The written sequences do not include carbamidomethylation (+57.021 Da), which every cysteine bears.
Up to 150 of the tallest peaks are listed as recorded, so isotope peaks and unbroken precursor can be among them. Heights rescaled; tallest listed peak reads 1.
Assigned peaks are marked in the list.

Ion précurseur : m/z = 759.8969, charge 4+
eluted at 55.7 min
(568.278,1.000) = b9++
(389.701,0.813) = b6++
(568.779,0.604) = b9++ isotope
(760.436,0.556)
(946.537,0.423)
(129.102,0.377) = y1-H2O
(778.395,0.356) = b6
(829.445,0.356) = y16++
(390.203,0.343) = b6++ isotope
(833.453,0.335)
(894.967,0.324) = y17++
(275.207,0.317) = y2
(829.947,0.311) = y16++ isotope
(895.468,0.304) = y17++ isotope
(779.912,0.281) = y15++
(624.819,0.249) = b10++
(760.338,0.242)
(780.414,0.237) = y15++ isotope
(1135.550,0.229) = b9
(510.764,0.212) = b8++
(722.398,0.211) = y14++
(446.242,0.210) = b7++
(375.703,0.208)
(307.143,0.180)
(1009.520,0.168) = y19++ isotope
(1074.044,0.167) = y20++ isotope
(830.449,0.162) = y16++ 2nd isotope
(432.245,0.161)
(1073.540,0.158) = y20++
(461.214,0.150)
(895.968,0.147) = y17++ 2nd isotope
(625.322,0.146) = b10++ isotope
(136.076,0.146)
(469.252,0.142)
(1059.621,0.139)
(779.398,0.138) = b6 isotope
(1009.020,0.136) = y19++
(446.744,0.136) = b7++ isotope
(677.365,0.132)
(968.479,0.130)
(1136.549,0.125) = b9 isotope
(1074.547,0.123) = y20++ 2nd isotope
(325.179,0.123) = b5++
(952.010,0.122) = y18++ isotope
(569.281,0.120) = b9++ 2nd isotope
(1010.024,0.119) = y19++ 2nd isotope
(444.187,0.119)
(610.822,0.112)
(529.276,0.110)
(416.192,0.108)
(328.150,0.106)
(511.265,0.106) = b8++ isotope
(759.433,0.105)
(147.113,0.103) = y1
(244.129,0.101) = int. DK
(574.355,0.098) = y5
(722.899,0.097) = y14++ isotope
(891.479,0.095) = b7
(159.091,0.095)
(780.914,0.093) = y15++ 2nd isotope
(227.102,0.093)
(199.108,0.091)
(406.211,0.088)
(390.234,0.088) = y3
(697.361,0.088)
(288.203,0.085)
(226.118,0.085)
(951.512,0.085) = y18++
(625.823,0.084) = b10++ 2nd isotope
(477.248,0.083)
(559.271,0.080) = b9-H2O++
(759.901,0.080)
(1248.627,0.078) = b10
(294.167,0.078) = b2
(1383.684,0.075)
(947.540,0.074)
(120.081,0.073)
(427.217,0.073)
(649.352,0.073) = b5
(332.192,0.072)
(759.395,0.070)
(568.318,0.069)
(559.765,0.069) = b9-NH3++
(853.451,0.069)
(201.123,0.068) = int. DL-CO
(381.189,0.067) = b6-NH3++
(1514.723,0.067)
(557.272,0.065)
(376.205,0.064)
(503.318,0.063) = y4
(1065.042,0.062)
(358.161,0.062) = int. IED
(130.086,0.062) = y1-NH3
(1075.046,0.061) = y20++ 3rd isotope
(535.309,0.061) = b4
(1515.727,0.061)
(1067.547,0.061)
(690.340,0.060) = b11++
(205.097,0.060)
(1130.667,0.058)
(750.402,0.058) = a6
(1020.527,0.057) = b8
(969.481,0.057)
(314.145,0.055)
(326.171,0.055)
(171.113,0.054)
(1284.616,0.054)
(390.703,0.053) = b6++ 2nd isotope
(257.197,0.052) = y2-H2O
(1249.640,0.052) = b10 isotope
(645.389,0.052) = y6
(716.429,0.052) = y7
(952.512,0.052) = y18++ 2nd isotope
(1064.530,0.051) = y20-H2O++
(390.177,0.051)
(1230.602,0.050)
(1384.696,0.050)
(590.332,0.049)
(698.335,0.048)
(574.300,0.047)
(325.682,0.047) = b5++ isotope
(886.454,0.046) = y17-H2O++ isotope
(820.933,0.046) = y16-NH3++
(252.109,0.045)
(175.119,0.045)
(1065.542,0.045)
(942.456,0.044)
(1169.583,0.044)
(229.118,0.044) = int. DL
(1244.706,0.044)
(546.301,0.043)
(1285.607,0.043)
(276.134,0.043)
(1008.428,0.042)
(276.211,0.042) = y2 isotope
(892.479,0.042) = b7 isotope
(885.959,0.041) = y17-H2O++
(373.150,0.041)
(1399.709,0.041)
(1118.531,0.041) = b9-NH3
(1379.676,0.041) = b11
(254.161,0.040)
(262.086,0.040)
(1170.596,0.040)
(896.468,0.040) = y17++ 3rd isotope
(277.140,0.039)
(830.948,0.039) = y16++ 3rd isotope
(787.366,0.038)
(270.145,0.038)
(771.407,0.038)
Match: HRLQNEIEDLMVDVERSNAAAAALDKK
Assignment confidence: near certain
Mods: none; Chemical formula: C127H214N40O44S; Calculated mass: 3035.5458 Da; Precursor mass error: +4.2 ppm; Matched intensity: 63%; Observed mass: 3035.558 Da; Order not shown by the fragments: H1-R2, L3-Q4, V14-A20

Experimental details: Biological source: Homo sapiens. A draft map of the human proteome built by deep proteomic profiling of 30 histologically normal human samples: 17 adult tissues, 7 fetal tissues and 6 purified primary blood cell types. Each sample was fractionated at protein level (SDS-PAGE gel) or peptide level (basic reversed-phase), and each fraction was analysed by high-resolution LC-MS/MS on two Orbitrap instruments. Sample details: clinical group: histologically normal; time: fetal; material: heart; extract: basic reversed-phase peptide fractionation; method: basic reversed-phase fractionation, LTQ Orbitrap Elite; fraction: 02. Protease used: trypsin. Fragmentation by HCD.